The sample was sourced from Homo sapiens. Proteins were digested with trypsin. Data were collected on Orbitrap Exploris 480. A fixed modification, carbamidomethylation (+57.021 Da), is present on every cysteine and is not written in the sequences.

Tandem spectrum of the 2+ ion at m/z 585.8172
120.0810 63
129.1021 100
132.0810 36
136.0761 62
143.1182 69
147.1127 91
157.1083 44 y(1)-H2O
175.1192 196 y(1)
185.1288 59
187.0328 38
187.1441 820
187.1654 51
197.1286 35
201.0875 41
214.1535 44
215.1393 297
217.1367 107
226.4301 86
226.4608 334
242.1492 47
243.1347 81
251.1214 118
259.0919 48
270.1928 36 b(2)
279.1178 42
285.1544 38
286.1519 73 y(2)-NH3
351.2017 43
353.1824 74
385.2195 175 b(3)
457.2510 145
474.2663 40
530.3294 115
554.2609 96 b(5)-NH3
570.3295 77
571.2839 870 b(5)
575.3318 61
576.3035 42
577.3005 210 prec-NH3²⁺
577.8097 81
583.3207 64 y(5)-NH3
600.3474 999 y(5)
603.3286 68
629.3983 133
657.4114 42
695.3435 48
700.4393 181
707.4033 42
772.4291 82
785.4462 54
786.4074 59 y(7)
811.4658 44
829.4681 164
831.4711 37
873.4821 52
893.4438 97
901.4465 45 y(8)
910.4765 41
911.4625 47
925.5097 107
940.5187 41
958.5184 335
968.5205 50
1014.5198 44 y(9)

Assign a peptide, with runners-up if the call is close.
RLDADPSLQR
Chance of being right: 0.98

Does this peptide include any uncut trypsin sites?
missed=1; after R1.

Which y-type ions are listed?
y1, y5, y7, y8 and y9.